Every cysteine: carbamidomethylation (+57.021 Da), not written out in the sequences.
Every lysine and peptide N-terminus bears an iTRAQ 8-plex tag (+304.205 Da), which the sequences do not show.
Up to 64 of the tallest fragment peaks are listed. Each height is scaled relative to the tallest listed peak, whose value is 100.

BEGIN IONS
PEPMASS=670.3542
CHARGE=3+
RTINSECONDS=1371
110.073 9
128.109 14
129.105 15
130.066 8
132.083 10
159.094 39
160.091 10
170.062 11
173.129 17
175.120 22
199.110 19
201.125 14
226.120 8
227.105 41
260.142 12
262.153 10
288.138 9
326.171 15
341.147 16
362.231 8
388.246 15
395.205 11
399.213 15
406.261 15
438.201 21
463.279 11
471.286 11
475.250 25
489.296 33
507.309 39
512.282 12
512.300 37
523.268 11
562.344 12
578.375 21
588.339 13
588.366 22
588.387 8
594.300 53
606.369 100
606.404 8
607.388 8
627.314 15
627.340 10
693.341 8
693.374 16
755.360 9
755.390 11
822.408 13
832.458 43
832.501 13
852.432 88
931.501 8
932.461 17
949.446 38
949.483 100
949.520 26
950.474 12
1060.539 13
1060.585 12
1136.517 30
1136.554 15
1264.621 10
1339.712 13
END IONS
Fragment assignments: 175.12 [y1], 262.15 [y2], 399.21 [y3], 512.30 [y4], 627.31 [y5], 755.39 [y6], 852.43 [y7], 949.48 [y8], 475.25 [y8²⁺], 406.26 [b1], 507.31 [b2], 606.37 [b3], 832.46 [b5], 1060.59 [b7], 932.46 [y8-NH3], 693.34 [y12-H2O²⁺], 489.30 [b2-H2O], 588.37 [b3-H2O], 578.38 [a3], 173.13 [internal TV-CO], 199.11 [internal PE-CO], 201.13 [internal TV], 226.12 [internal PQ], 227.11 [internal PE], 326.17 [internal VPE], 341.15 [internal PQD], 438.20 [internal PPQD], 110.07 [imm H]
Putative peptide: TTVPEVEPPQDIHSR (0.99)
PTMs: only the fixed ones
Calculated mass: 2008.0532 Da
Bond coverage: 12 of 14
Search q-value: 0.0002
Source protein: Peripherin (PRPH, A0ABI7ZKE3)
Protein's organism: Felis catus
Neutral mass: 2008.041 Da
Residues the ladder does not order: P4-E5, V6-E7

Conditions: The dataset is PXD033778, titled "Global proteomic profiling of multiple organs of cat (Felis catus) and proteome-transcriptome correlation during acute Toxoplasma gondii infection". Sample from Felis catus. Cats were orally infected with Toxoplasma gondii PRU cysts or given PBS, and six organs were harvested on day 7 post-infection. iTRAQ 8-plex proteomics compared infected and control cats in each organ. The sample: time: 7 days post-infection. Proteins were digested with trypsin. Data acquired on TripleTOF 5600.